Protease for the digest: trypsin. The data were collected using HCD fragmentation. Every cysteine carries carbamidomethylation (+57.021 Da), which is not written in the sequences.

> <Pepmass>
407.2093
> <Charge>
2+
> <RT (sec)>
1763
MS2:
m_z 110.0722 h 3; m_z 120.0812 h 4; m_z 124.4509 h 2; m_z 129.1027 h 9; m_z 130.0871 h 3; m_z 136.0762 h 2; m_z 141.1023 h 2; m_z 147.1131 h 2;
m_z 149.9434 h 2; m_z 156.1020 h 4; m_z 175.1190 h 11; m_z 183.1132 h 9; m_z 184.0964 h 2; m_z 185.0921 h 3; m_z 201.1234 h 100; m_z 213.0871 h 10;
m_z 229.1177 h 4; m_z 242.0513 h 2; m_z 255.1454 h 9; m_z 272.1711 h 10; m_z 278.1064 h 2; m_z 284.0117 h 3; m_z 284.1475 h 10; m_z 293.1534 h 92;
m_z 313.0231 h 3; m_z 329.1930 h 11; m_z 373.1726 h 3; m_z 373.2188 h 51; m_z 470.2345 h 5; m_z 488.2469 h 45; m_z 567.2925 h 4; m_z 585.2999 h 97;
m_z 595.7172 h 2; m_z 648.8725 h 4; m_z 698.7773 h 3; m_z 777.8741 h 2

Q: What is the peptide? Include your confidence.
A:
1. DLPDTPR (prob. 99%)

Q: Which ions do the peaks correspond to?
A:
m/z 175.1190: y1
m/z 272.1711: y2
m/z 373.2188: y3
m/z 488.2469: y4
m/z 585.2999: y5
m/z 293.1534: y5 2+
m/z 229.1177: b2
m/z 255.1454: y2-NH3
m/z 470.2345: y4-H2O
m/z 567.2925: y5-H2O
m/z 284.1475: y5-H2O 2+
m/z 201.1234: a2
m/z 185.0921: int PD-CO
m/z 213.0871: int PD

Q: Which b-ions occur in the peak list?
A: b2.